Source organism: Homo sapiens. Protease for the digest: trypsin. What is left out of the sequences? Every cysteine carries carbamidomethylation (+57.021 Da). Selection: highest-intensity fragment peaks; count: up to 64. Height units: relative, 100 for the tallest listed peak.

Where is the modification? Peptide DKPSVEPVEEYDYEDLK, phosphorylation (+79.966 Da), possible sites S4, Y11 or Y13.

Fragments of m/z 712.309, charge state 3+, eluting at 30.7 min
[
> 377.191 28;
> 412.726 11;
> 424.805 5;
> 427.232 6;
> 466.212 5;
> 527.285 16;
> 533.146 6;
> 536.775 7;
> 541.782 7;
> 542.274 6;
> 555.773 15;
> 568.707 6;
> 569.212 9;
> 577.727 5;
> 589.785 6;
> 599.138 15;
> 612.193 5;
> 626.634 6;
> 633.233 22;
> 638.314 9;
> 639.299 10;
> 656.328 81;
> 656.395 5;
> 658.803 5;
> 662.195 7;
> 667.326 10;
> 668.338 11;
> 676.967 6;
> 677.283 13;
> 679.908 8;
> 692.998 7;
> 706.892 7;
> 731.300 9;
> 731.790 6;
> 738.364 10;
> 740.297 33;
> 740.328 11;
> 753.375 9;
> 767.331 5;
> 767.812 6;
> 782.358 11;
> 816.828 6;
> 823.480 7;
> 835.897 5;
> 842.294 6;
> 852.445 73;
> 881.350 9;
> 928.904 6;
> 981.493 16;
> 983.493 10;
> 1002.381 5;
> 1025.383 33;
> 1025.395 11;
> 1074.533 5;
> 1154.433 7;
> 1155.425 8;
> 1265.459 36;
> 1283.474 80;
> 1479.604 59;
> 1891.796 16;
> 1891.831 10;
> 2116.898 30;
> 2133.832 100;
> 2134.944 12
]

The peptide is DKPSVEPVEEY[Phospho]DYEDLK; the site is Y11. Looking at y5 at 667.326, b11(2+) at 677.283 and y6 at 782.358, the match is with Y11, not with Y13. The assignment to Y11 agrees with b6 at 656.328, b8 at 852.445 and y9 at 1283.474, while the assignment to S4 does not.

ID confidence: 0.99
Fragment ions: y5 = 667.326, y6 = 782.358, y7 = 1025.383, y8 = 1154.433, y8(2+) = 577.727, y9 = 1283.474, y11 = 1479.604, y11(2+) = 740.297, y15 = 1891.796, b5 = 527.285, b6 = 656.328, b7 = 753.375, b7(2+) = 377.191, b8 = 852.445, b9 = 981.493, b10(2+) = 555.773, b11(2+) = 677.283, y8-18(2+) = 568.707, y8-17(2+) = 569.212, y9-18 = 1265.459, y9-18(2+) = 633.233, y11-18(2+) = 731.300, y11-17(2+) = 731.790, b6-18 = 638.314, b6-17 = 639.299